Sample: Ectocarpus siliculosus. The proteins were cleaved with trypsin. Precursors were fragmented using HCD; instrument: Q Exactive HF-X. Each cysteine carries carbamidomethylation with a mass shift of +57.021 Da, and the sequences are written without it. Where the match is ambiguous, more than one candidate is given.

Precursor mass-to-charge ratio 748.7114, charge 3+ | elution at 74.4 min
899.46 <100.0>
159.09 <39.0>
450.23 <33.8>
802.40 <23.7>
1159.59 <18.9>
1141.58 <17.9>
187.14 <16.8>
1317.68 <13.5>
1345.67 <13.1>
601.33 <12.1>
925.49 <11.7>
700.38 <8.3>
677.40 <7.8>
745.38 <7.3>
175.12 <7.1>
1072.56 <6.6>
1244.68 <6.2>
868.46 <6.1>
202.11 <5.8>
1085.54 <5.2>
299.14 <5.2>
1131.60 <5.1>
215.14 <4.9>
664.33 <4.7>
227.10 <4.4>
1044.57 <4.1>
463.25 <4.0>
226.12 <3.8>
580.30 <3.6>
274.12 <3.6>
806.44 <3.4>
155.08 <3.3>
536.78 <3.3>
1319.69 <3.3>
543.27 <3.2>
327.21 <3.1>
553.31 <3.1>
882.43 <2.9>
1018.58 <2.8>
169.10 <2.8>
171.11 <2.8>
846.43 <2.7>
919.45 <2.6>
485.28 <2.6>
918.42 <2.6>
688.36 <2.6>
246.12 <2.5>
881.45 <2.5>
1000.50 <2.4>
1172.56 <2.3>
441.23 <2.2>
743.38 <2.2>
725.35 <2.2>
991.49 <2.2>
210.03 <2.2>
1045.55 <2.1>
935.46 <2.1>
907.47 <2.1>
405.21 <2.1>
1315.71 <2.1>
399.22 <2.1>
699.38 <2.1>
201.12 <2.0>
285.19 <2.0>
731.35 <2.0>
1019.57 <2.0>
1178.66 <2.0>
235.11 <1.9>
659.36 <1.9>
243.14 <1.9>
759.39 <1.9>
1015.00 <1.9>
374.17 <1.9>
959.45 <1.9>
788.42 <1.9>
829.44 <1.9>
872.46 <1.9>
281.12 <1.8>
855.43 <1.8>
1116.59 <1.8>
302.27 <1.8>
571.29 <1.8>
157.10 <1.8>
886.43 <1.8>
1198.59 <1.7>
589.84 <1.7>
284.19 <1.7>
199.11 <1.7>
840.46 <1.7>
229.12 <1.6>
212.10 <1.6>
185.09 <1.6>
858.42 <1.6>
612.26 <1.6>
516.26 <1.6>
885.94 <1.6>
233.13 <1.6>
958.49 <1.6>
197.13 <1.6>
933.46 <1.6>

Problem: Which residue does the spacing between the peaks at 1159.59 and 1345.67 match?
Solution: The distance between the peaks is 186.08, which fits the residue mass of tryptophan (W), 186.08.

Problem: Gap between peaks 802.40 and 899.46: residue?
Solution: A residue mass of 97.05, that of proline (P), matches the observed gap of 97.06.

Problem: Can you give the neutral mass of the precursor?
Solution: Neutral mass: 2243.112 Da; formula: (m/z − 1.00728) × 3.

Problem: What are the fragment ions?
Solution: {"y1 +R": 175.12, "y3 +TE": 405.21, "y5 +PV": 601.33, "y6 +S": 688.36, "y7 +G": 745.38, "y8 +G": 802.40, "y9 +P": 899.46, "y9++": 450.23, "y10 +W": 1085.54, "y10++": 543.27, "y11 +S": 1172.56, "b2 +GL": 171.11, "b3 +R": 327.21, "b5 +PE": 553.31, "b6 +F": 700.38, "b7++ +P": 399.22, "b8 +A": 868.46, "b9 +G": 925.49, "b9++": 463.25, "b10 +F": 1072.56, "b10++": 536.78, "b11 +S": 1159.59, "b11++": 580.30, "b12 +W": 1345.67, "y9-H2O": 881.45, "y9-NH3": 882.43, "y9-H2O++": 441.23, "b9-H2O": 907.47, "b11-H2O": 1141.58, "b11-H2O++": 571.29, "b12-H2O++": 664.33, "a10": 1044.57, "a11": 1131.60, "a12": 1317.68, "PG internal": 155.08, "SP-CO internal": 157.10, "PA internal": 169.10, "SP internal": 185.09, "PV internal": 197.13, "PE-CO internal": 199.11, "VT internal": 201.12, "PGG internal": 212.10, "PAG internal": 226.12, "PE internal": 227.10, "FS internal": 235.11, "SW-CO internal": 246.12, "SW internal": 274.12, "PGGS internal": 299.14, "PEF internal": 374.17, "imm. W": 159.09}

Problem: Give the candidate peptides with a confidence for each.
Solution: GLRPEFPAGFSWPGGSPVTER (0.99)

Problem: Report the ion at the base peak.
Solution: The ion y9 accounts for m/z 899.46: the last 9 residues (PGGSPVTER), charge 1+.

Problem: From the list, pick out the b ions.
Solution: b2, b3, b5, b6, b7, b8, b9, b10, b11 and b12.